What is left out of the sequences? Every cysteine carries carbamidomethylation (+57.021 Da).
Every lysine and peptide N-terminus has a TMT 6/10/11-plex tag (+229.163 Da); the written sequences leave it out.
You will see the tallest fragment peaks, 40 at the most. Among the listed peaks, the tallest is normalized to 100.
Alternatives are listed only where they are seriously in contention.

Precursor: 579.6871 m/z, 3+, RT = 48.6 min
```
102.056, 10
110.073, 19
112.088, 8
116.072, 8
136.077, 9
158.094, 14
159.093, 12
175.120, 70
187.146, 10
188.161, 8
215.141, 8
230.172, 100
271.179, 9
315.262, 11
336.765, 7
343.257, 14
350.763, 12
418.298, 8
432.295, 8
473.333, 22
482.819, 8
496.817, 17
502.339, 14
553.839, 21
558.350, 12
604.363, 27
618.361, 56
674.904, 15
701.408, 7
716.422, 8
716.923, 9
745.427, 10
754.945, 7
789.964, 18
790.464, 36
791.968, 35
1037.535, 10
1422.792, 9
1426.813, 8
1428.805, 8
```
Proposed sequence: LKYENELTLR (secure, 99%)
Formula: C73[13C]8H135N17[15N]2O22; Calculated monoisotopic mass: 1736.0238 Da; Share of listed intensity explained: 63%; Cleavages seen: 8 of 9; Order not shown by the fragments: T8-L9
Fragment matches:
immonium E: 102.056
immonium R-17: 112.088
immonium Y: 136.077
y(1)-17: 158.094
y(1): 175.120
int(LT-28): 187.146
int(LT): 215.141
tag ion: 230.172
y(2)-17: 271.179
a(1): 315.262
b(1): 343.257
b(2)^2: 350.763
b(3)^2: 432.295
b(4)^2: 496.817
y(4): 502.339
b(5)^2: 553.839
b(6)^2: 618.361
b(7)^2: 674.904
b(8)-18^2: 716.422
b(8)-18^2+i: 716.923
y(6): 745.427
y(8): 1037.535

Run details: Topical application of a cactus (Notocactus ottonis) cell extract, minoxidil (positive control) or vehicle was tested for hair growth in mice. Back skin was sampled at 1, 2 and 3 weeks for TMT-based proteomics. Recorded for this sample: organism: Mus musculus; material: skin; treatment: vehicle (propylene glycol, ethanol, water); time: 1 week; fraction: 4. Digestion protease: trypsin. MS2 spectra: HCD, acquired on Q Exactive.